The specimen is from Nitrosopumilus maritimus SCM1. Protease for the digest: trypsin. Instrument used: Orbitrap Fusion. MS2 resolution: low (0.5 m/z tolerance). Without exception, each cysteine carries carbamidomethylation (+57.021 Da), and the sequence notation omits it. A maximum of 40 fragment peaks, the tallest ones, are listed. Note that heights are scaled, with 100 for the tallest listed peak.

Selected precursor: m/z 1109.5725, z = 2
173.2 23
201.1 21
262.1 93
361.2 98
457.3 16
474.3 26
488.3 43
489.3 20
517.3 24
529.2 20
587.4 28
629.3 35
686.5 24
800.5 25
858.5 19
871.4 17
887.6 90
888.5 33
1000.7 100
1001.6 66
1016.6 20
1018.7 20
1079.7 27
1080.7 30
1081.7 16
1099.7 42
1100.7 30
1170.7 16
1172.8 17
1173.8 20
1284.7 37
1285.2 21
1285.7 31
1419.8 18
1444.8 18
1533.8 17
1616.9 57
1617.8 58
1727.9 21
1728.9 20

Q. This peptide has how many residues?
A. The peptide is 20 residues long.

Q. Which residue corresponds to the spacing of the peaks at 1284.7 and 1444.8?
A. Observed difference: 160.1. Matching residue: cysteine (C) with carbamidomethylation. Residue mass: 160.0.

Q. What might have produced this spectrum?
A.
1. FNVIQGDCNAVISNVVNNIK, 99%

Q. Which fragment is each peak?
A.
ion	m/z
b2	262.1
b3	361.2
b4-NH3	457.3
b4	474.3
y4	488.3
y5	587.4
y6	686.5
y7	800.5
y8	887.6
y8 iso1	888.5
y9	1000.7
y9 iso1	1001.6
y10	1099.7
y11	1170.7
y12	1284.7
y13	1444.8
y15	1616.9
y15 iso1	1617.8
y16-NH3	1727.9
y16-NH3 iso1	1728.9

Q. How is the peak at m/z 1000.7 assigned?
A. The annotation at m/z 1000.7 is y9, which stands for the last 9 residues (ISNVVNNIK), charge 1+.

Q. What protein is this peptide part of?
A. Three-Cys-motif partner protein TcmP (Nmar_1159, A9A5Q0), residues 130 to 149.

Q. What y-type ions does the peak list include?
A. y4, y5, y6, y7, y8, y9, y10, y11, y12, y13 and y15.

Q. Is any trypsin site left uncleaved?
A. No, none.